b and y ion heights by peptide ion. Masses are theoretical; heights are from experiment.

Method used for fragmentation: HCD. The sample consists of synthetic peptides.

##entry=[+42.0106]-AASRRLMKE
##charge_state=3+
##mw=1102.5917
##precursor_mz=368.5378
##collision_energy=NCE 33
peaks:
- m/z=148.060, I=88 = y_1
- m/z=185.092, I=12 = b_2
- m/z=272.124, I=2 = b_3
- m/z=276.155, I=13 = y_2
- m/z=292.667, I=74 = b_5++
- m/z=349.209, I=33 = b_6++
- m/z=407.196, I=2 = y_3
- m/z=414.729, I=43 = b_7++
- m/z=416.745, I=1 = y_6++
- m/z=428.225, I=4 = b_4
- m/z=460.261, I=8 = y_7++
- m/z=478.777, I=100 = b_8++
- m/z=495.779, I=62 = y_8++
- m/z=584.326, I=3 = b_5
- m/z=676.381, I=2 = y_5
- m/z=697.410, I=3 = b_6
- m/z=828.451, I=6 = b_7

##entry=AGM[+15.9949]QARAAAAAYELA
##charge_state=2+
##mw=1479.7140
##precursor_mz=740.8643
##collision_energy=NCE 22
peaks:
- m/z=203.139, I=12 = y_2
- m/z=332.182, I=6 = y_3
- m/z=422.708, I=2 = b_9++
- m/z=458.227, I=10 = b_10++
- m/z=493.745, I=32 = b_11++
- m/z=495.245, I=8 = y_4
- m/z=566.282, I=4 = y_5
- m/z=575.277, I=26 = b_12++
- m/z=631.298, I=3 = b_6
- m/z=637.319, I=2 = y_6
- m/z=639.798, I=100 = b_13++
- m/z=696.340, I=24 = b_14++
- m/z=702.335, I=2 = b_7
- m/z=708.356, I=2 = y_7
- m/z=773.372, I=5 = b_8
- m/z=844.409, I=7 = b_9
- m/z=915.447, I=11 = b_10
- m/z=986.484, I=18 = b_11
- m/z=1149.547, I=7 = b_12
- m/z=1278.590, I=9 = b_13

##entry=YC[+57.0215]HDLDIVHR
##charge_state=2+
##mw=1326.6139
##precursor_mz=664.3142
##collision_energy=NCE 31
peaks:
- m/z=175.119, I=26 = y_1
- m/z=312.178, I=12 = y_2
- m/z=324.101, I=10 = b_2
- m/z=411.246, I=15 = y_3
- m/z=461.160, I=13 = b_3
- m/z=502.767, I=100 = y_8++
- m/z=524.330, I=26 = y_4
- m/z=576.187, I=11 = b_4
- m/z=582.783, I=40 = y_9++
- m/z=639.357, I=21 = y_5
- m/z=689.271, I=4 = b_5
- m/z=752.441, I=40 = y_6
- m/z=804.298, I=12 = b_6
- m/z=867.468, I=68 = y_7
- m/z=917.382, I=5 = b_7
- m/z=1004.527, I=56 = y_8
- m/z=1016.451, I=4 = b_8

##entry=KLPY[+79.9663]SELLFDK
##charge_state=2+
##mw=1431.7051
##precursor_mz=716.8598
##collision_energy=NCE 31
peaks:
- m/z=147.113, I=4 = y_1
- m/z=242.186, I=5 = b_2
- m/z=262.140, I=6 = y_2
- m/z=409.208, I=5 = y_3
- m/z=522.292, I=3 = y_4
- m/z=596.270, I=100 = y_9++
- m/z=635.376, I=2 = y_5
- m/z=652.812, I=9 = y_10++
- m/z=851.451, I=2 = y_7
- m/z=911.427, I=2 = b_7
- m/z=1024.511, I=2 = b_8
- m/z=1094.481, I=2 = y_8
- m/z=1171.580, I=1 = b_9
- m/z=1191.533, I=27 = y_9
- m/z=1286.607, I=1 = b_10
- m/z=1304.617, I=3 = y_10

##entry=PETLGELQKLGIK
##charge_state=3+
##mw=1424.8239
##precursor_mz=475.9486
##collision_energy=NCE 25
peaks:
- m/z=147.113, I=21 = y_1
- m/z=227.103, I=37 = b_2
- m/z=260.197, I=2 = y_2
- m/z=279.702, I=2 = y_5++
- m/z=317.218, I=8 = y_3
- m/z=328.150, I=10 = b_3
- m/z=343.732, I=3 = y_6++
- m/z=400.274, I=22 = y_7++
- m/z=430.302, I=12 = y_4
- m/z=441.234, I=5 = b_4
- m/z=464.795, I=2 = y_8++
- m/z=493.306, I=23 = y_9++
- m/z=498.256, I=3 = b_5
- m/z=549.848, I=19 = y_10++
- m/z=555.314, I=2 = b_10++
- m/z=558.397, I=16 = y_5
- m/z=583.824, I=6 = b_11++
- m/z=600.372, I=100 = y_11++
- m/z=627.298, I=23 = b_6
- m/z=640.366, I=2 = b_12++
- m/z=664.893, I=50 = y_12++
- m/z=686.456, I=13 = y_6
- m/z=740.383, I=4 = b_7
- m/z=799.540, I=5 = y_7
- m/z=868.441, I=3 = b_8
- m/z=928.583, I=1 = y_8
- m/z=985.604, I=7 = y_9
- m/z=1166.642, I=1 = b_11

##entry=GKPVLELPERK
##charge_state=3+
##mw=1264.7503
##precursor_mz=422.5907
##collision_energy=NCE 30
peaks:
- m/z=147.113, I=11 = y_1
- m/z=152.111, I=1 = y_2++
- m/z=186.124, I=28 = b_2
- m/z=265.158, I=29 = y_4++
- m/z=283.176, I=1 = b_3
- m/z=303.214, I=7 = y_2
- m/z=312.689, I=2 = b_6++
- m/z=321.700, I=8 = y_5++
- m/z=382.245, I=4 = b_4
- m/z=432.257, I=8 = y_3
- m/z=442.764, I=12 = y_7++
- m/z=492.298, I=10 = y_8++
- m/z=495.329, I=7 = b_5
- m/z=529.309, I=100 = y_4
- m/z=540.824, I=60 = y_9++
- m/z=624.372, I=18 = b_6
- m/z=642.393, I=44 = y_5
- m/z=771.436, I=32 = y_6
- m/z=884.520, I=60 = y_7
- m/z=983.588, I=13 = y_8

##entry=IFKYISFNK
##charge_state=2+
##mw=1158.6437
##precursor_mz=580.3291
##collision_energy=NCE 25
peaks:
- m/z=147.113, I=11 = y_1
- m/z=261.160, I=38 = b_2
- m/z=389.255, I=9 = b_3
- m/z=408.224, I=6 = y_3
- m/z=450.253, I=100 = y_7++
- m/z=495.256, I=30 = y_4
- m/z=523.787, I=71 = y_8++
- m/z=552.318, I=21 = b_4
- m/z=608.340, I=34 = y_5
- m/z=665.402, I=13 = b_5
- m/z=752.434, I=3 = b_6
- m/z=771.404, I=96 = y_6
- m/z=899.503, I=95 = b_7
- m/z=1013.545, I=5 = b_8
- m/z=1046.567, I=18 = y_8

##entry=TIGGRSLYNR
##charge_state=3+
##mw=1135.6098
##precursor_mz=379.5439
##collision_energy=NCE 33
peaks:
- m/z=175.119, I=30 = y_1
- m/z=215.139, I=3 = b_2
- m/z=289.162, I=4 = y_2
- m/z=452.225, I=9 = y_3
- m/z=461.746, I=100 = y_8++
- m/z=518.288, I=13 = y_9++
- m/z=565.309, I=6 = y_4
- m/z=652.341, I=18 = y_5

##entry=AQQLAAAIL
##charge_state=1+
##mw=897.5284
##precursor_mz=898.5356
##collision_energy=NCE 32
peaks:
- m/z=200.103, I=45 = b_2
- m/z=245.186, I=3 = y_2
- m/z=328.162, I=100 = b_3
- m/z=441.246, I=47 = b_4
- m/z=512.283, I=49 = b_5
- m/z=583.320, I=66 = b_6
- m/z=654.357, I=72 = b_7
- m/z=767.441, I=15 = b_8

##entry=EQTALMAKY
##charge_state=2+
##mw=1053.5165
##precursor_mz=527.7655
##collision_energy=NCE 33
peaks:
- m/z=182.081, I=59 = y_1
- m/z=258.108, I=29 = b_2
- m/z=310.176, I=100 = y_2
- m/z=359.156, I=6 = b_3
- m/z=381.213, I=67 = y_3
- m/z=430.193, I=5 = b_4
- m/z=512.254, I=85 = y_4
- m/z=625.338, I=66 = y_5
- m/z=696.375, I=37 = y_6
- m/z=745.355, I=8 = b_7
- m/z=797.423, I=63 = y_7

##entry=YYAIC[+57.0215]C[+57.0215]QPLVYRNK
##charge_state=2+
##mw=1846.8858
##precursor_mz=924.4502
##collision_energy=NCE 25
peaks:
- m/z=261.156, I=7 = y_2
- m/z=327.134, I=34 = b_2
- m/z=398.171, I=90 = b_3
- m/z=417.257, I=17 = y_3
- m/z=511.255, I=13 = b_4
- m/z=580.320, I=71 = y_4
- m/z=669.326, I=39 = y_10++
- m/z=671.286, I=6 = b_5
- m/z=679.389, I=22 = y_5
- m/z=725.868, I=53 = y_11++
- m/z=761.387, I=100 = y_12++
- m/z=792.473, I=8 = y_6
- m/z=831.316, I=10 = b_6
- m/z=842.919, I=24 = y_13++
- m/z=889.525, I=95 = y_7
- m/z=959.375, I=17 = b_7
- m/z=1017.584, I=23 = y_8
- m/z=1056.428, I=4 = b_8
- m/z=1169.512, I=8 = b_9
- m/z=1177.615, I=36 = y_9
- m/z=1268.580, I=16 = b_10
- m/z=1337.645, I=92 = y_10
- m/z=1431.644, I=4 = b_11
- m/z=1450.729, I=21 = y_11
- m/z=1521.766, I=18 = y_12
- m/z=1587.745, I=4 = b_12

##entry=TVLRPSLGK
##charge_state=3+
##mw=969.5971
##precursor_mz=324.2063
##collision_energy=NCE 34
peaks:
- m/z=147.113, I=76 = y_1
- m/z=201.123, I=22 = b_2
- m/z=204.134, I=100 = y_2
- m/z=251.155, I=3 = y_5++
- m/z=317.218, I=18 = y_3
- m/z=329.206, I=11 = y_6++
- m/z=385.748, I=83 = y_7++
- m/z=404.250, I=16 = y_4
- m/z=435.282, I=16 = y_8++
- m/z=501.303, I=37 = y_5
- m/z=567.361, I=31 = b_5
- m/z=657.404, I=16 = y_6
- m/z=770.488, I=17 = y_7

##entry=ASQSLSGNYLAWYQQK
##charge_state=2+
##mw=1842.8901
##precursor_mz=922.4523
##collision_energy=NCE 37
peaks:
- m/z=147.113, I=17 = y_1
- m/z=159.076, I=15 = b_2
- m/z=275.171, I=38 = y_2
- m/z=287.135, I=12 = b_3
- m/z=374.167, I=30 = b_4
- m/z=403.230, I=25 = y_3
- m/z=487.251, I=2 = b_5
- m/z=566.293, I=100 = y_4
- m/z=631.305, I=2 = b_7
- m/z=752.373, I=66 = y_5
- m/z=823.410, I=48 = y_6
- m/z=908.411, I=2 = b_9
- m/z=936.494, I=20 = y_7
- m/z=1099.557, I=11 = y_8
- m/z=1213.600, I=3 = y_9
- m/z=1270.621, I=9 = y_10
- m/z=1357.654, I=14 = y_11
- m/z=1470.738, I=3 = y_12